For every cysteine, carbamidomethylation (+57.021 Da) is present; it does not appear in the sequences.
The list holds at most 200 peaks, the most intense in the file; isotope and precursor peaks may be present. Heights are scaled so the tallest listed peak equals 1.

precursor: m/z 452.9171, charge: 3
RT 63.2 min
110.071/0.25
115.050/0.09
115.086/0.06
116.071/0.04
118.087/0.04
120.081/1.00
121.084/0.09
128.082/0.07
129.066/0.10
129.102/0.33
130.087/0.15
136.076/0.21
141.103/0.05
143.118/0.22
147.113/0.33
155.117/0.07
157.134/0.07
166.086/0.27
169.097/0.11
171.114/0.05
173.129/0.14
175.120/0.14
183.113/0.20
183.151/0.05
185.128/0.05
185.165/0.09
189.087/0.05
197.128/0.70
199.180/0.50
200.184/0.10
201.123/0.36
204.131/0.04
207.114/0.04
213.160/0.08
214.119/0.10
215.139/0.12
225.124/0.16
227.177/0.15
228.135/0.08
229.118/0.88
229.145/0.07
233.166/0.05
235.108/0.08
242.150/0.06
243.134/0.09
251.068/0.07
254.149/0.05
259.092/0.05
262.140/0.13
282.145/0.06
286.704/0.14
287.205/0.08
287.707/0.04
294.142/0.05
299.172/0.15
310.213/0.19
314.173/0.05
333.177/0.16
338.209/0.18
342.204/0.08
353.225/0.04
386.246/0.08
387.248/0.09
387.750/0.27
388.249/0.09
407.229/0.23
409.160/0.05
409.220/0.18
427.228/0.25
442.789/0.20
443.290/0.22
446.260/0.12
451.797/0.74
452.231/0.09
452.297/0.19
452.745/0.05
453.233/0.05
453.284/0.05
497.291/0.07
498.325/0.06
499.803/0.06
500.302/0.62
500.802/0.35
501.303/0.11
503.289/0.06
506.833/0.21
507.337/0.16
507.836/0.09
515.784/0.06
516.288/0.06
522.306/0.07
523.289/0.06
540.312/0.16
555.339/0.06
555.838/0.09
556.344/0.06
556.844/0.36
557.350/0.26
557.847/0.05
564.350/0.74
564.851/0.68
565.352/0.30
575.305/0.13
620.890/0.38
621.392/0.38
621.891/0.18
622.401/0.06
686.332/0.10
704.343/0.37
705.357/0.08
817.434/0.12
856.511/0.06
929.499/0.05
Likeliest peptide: QAVQILEELADK (confidence 99%)
Mods: none; Precursor mass error: -0.1 ppm; Bonds covered: 9 of 11; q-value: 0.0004; Protein: Endophilin-A2 (Sh3gl1, Q62419); Precursor neutral mass: 1355.729 Da
Fragment matches: y1-H2O (129.102), y1-NH3 (130.087), y1 (147.113), y2 (262.140), b3-NH3 (282.145), b3 (299.172), y3 (333.177), y7++ (409.220), b4 (427.228), y4 (446.260), b5-H2O (522.306), b5-NH3 (523.289), b5 (540.312), y5 (575.305), y6-H2O (686.332), y6 (704.343), y7 (817.434)

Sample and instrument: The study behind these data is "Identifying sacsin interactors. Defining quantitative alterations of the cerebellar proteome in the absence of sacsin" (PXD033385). Organisms in this study: Homo sapiens and Mus musculus. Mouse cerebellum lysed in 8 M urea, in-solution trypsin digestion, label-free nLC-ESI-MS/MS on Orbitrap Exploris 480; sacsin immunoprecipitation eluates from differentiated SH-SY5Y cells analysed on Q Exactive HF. The sample: strain: C57BL/6; material: cerebellum; genotype: wild type; extract: whole tissue lysate (8 M urea); method: Orbitrap Exploris 480. Peptides were produced with trypsin as the protease. MS2 fragmentation method: HCD.